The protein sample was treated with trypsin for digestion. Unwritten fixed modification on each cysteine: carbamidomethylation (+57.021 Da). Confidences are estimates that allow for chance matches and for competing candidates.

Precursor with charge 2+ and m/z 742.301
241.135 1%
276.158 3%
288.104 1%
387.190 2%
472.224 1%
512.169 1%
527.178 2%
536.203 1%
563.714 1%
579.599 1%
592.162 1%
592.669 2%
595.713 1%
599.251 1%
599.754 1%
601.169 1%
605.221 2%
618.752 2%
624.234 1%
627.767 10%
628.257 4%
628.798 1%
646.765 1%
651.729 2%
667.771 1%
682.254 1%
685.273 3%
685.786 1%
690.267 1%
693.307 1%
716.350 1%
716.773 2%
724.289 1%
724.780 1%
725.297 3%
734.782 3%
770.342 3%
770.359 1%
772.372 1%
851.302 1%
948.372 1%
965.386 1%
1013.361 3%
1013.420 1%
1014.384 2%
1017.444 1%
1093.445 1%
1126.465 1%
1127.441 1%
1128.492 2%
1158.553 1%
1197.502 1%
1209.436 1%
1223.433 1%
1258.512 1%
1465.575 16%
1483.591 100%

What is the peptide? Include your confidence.
NDGALY(ph)HNNEEK
Confidence in the match: almost certain
Lower-ranked matches: none found

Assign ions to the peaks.
mz,ion
276.158,y2
387.190,y3-18
595.713,b10-18^2
599.251,y9^2
599.754,y9^2 M+1
618.752,y10-18^2
627.767,y10^2
685.273,y11^2
693.307,prec-98^2
770.342,y6
851.302,b7
1013.361,y7
1126.465,y8
1197.502,y9
1483.591,prec

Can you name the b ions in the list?
b7.

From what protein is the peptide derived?
SPRY domain-containing protein 7 (SPRYD7, Q5W111), residues 104 to 115.

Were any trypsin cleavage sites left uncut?
No, none.